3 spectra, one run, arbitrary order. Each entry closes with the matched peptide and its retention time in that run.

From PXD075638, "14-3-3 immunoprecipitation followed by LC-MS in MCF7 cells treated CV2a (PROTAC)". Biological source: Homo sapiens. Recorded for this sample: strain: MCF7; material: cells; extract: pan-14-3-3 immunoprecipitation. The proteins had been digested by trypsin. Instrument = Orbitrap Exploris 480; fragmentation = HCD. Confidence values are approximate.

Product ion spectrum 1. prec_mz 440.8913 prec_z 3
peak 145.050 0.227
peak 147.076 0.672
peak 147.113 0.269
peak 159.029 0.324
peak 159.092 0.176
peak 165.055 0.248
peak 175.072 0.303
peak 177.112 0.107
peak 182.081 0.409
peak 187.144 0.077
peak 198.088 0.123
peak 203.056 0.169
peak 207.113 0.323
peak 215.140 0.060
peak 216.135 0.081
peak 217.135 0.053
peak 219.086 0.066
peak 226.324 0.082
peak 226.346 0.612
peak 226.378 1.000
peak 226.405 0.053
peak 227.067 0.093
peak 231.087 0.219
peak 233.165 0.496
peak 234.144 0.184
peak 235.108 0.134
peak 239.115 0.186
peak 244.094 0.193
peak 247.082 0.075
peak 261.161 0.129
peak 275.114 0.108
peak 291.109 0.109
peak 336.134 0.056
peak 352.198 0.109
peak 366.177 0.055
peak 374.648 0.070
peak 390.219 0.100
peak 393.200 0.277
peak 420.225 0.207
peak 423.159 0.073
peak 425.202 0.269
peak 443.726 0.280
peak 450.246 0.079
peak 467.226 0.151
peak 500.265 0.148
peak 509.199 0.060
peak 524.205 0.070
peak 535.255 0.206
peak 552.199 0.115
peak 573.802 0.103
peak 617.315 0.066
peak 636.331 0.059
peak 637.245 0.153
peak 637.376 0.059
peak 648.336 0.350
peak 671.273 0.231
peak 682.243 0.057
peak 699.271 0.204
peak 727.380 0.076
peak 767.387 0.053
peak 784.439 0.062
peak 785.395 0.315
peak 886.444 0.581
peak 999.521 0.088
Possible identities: {"SSFITHLDWSK": "99%"}
Peak assignments: 147.076 (a2) | 147.113 (y1) | 159.092 (imm W) | 175.072 (b2) | 216.135 (y2-H2O) | 234.144 (y2) | 352.198 (int ITH) | 366.177 (int HLD) | 393.200 (y6++) | 420.225 (y3) | 443.726 (y7++) | 467.226 (int THLD) | 500.265 (y8++) | 535.255 (y4) | 573.802 (y9++) | 617.315 (y10++) | 648.336 (y5) | 767.387 (y6-H2O) | 785.395 (y6) | 886.444 (y7) | 999.521 (y8)
tR = 47.1 min

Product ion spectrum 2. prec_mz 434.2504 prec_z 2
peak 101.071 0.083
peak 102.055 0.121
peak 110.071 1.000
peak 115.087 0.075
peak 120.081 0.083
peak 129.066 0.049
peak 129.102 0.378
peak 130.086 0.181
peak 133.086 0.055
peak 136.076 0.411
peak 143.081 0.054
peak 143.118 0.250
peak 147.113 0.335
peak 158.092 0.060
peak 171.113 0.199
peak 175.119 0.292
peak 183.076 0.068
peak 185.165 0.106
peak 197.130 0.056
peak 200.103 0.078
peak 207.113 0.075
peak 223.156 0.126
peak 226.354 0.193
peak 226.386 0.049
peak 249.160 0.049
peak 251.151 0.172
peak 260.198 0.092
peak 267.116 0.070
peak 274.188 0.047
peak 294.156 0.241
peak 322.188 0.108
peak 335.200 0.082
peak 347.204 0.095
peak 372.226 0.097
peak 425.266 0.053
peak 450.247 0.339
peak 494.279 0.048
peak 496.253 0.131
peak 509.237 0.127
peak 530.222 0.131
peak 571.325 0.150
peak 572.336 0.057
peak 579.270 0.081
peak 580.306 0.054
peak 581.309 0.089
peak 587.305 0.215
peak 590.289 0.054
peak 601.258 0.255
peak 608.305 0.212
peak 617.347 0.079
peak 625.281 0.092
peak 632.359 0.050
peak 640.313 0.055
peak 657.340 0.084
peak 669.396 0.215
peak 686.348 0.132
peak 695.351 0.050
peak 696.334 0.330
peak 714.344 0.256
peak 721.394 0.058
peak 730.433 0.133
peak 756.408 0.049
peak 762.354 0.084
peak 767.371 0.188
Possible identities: {"HLEEVLK": "95%"}
Peak assignments: 102.055 (imm E) | 110.071 (imm H) | 129.102 (y1-H2O) | 130.086 (y1-NH3) | 147.113 (y1) | 223.156 (a2) | 251.151 (b2) | 260.198 (y2) | 509.237 (b4) | 580.306 (a5) | 590.289 (b5-H2O) | 608.305 (b5) | 617.347 (y5) | 721.394 (b6) | 730.433 (y6)
tR = 17.1 min

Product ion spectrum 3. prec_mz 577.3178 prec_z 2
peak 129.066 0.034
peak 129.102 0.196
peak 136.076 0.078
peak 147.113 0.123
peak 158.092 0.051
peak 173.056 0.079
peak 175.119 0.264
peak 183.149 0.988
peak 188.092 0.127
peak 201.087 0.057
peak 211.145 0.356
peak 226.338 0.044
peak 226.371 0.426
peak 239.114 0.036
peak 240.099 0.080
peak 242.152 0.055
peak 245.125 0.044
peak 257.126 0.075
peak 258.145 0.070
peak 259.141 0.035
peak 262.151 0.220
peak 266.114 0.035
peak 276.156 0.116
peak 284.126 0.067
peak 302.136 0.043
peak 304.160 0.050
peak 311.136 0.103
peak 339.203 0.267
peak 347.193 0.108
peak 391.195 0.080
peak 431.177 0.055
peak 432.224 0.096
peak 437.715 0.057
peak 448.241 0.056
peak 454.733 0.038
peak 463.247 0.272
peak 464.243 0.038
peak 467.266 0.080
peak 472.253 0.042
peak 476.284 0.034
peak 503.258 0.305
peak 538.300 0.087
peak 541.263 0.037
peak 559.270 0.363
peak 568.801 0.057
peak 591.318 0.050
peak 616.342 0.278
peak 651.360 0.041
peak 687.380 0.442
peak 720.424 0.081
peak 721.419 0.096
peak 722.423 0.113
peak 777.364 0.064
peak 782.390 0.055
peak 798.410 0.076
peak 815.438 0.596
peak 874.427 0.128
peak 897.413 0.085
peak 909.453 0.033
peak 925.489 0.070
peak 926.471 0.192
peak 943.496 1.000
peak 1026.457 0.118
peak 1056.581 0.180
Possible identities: {"PIQQALAQER": "99%"}
Peak assignments: 158.092 (y1-NH3) | 175.119 (y1) | 183.149 (a2) | 211.145 (b2) | 242.152 (int IQ) | 257.126 (int QQ) | 304.160 (y2) | 339.203 (b3) | 432.224 (y3) | 463.247 (y8-H2O++) | 467.266 (b4) | 472.253 (y8++) | 503.258 (y4) | 538.300 (b5) | 616.342 (y5) | 687.380 (y6) | 722.423 (b7) | 798.410 (y7-NH3) | 815.438 (y7) | 925.489 (y8-H2O) | 926.471 (y8-NH3) | 943.496 (y8) | 1056.581 (y9)
tR = 23.7 min